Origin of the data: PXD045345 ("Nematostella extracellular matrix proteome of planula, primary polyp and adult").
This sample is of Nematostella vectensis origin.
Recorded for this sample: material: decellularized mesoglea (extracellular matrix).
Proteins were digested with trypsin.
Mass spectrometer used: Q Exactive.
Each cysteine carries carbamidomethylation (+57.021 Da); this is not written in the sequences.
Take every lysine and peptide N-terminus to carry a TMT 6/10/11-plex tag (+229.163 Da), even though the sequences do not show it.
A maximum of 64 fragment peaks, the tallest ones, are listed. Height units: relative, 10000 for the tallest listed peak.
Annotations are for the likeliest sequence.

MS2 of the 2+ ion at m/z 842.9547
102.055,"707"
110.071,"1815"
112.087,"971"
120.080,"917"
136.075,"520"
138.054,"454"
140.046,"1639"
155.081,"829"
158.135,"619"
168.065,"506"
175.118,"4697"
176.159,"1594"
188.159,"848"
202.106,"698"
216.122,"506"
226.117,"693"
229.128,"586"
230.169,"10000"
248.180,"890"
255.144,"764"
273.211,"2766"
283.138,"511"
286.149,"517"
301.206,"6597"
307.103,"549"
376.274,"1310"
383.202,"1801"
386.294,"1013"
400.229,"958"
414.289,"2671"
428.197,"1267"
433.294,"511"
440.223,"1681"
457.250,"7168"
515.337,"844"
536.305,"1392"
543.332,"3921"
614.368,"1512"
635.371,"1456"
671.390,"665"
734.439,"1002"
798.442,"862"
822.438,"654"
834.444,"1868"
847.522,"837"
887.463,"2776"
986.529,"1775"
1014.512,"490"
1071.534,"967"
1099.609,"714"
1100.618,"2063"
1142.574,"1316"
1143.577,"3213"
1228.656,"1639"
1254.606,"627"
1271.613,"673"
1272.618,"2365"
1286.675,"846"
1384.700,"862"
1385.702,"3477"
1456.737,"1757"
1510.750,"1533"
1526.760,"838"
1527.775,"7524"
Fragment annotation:
m/z 230.169: intact tag
m/z 457.250: y5
m/z 301.206: b1
m/z 175.118: y1
m/z 543.332: b3
m/z 887.463: b7
m/z 273.211: a1
m/z 414.289: b2
m/z 834.444: p-NH3 2+
m/z 383.202: y4-NH3
m/z 986.529: b8
m/z 440.223: y5-NH3
m/z 1228.656: b10
m/z 614.368: b4
m/z 1142.574: y12
m/z 386.294: a2
m/z 112.087: immonium R-NH3
m/z 1071.534: y11
m/z 400.229: y4
m/z 1384.700: y14
m/z 798.442: y8
m/z 515.337: a3
m/z 155.081: internal GP
m/z 1099.609: b9
m/z 102.055: immonium E
m/z 226.117: internal PGA
m/z 1271.613: y13
m/z 671.390: b5
m/z 229.128: y2-NH3
m/z 286.149: y3-NH3
m/z 283.138: internal GPGA
m/z 1014.512: y10
Candidate: ALEAGSEVLQ(+0.98)GPGAR, 0.99
Mods: deamidation on Q10
Explained intensity: 59%
Bond coverage: 11 of 14
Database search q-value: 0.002
Observed mass: 1683.895 Da